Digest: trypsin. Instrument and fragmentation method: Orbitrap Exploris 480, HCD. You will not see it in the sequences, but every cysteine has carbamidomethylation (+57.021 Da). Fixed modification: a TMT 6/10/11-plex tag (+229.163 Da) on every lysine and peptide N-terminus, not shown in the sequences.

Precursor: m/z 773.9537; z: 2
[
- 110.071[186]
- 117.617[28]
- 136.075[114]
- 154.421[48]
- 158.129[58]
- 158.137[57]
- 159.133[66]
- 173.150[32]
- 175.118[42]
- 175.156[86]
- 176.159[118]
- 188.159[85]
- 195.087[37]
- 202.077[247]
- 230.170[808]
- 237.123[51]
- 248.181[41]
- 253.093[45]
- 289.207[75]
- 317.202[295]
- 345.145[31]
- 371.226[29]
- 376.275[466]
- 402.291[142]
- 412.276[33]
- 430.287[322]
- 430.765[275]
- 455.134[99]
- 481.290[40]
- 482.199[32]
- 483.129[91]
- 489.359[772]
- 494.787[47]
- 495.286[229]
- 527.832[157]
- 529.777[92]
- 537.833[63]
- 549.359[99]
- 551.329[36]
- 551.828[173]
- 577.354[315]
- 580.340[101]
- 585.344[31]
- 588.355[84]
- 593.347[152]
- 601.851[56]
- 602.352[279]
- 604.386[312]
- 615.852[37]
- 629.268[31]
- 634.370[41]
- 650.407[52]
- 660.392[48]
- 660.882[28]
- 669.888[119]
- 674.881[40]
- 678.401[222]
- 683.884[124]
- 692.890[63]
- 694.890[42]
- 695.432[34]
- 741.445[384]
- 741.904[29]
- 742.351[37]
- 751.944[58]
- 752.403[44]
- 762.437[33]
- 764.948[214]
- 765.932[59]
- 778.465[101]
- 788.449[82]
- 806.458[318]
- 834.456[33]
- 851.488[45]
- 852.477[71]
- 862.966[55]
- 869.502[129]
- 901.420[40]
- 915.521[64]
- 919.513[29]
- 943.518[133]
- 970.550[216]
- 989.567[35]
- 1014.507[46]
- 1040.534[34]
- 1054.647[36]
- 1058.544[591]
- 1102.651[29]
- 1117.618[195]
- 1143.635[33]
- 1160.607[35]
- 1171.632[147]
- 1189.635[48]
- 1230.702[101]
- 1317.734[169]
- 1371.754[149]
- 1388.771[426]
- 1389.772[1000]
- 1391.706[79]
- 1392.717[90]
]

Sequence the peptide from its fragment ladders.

A precursor at m/z 773.9537 with charge 2+ means a neutral mass of 1545.893 Da.

y series, read from the C-terminus, beginning at water plus a proton (19.018):
y1 376.275: +357.257 = K(+229.16)
y2 489.359: +113.084 = L/I
y3 604.386: +115.027 = D
y4 741.445: +137.059 = H
y5 869.502: +128.057 = Q
y6 970.550: +101.048 = T
y7 1117.618: +147.068 = F
y8 1230.702: +113.084 = L/I
Delta (MH+ - last y): 316.20 = S with the terminal +229.16

b series, N-terminal residue first, counted from a proton (1.007):
b1 317.202: +316.195 = S with the terminal +229.16
b2 430.287: +113.085 = L/I
b3 577.354: +147.067 = F
b4 678.401: +101.047 = T
b5 806.458: +128.057 = Q
b6 943.518: +137.060 = H
b7 1058.544: +115.026 = D
b8 1171.632: +113.088 = L/I
Final b -> MH+ less water: 357.26 = K(+229.16)

SLFTQHDIK, calculated mass 1545.892 Da, is the peptide that was matched. The mass differences alone cannot distinguish L from I.

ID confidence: firm
Fragment assignments:
110.071 → imm. H
230.170 → intact tag
253.093 → int. HD
289.207 → a1
317.202 → b1
371.226 → y4 2+
376.275 → y1
402.291 → a2
412.276 → b2-H2O
430.287 → b2
482.199 → int. TQHD
489.359 → y2
529.777 → b7 2+
549.359 → a3
577.354 → b3
604.386 → y3
615.852 → y8 2+
650.407 → a4
660.392 → b4-H2O
678.401 → b4
741.445 → y4
764.948 → p-H2O 2+
778.465 → a5
788.449 → b5-H2O
806.458 → b5
851.488 → y5-H2O
852.477 → y5-NH3
869.502 → y5
915.521 → a6
943.518 → b6
970.550 → y6
1040.534 → b7-H2O
1058.544 → b7
1117.618 → y7
1143.635 → a8
1171.632 → b8
1230.702 → y8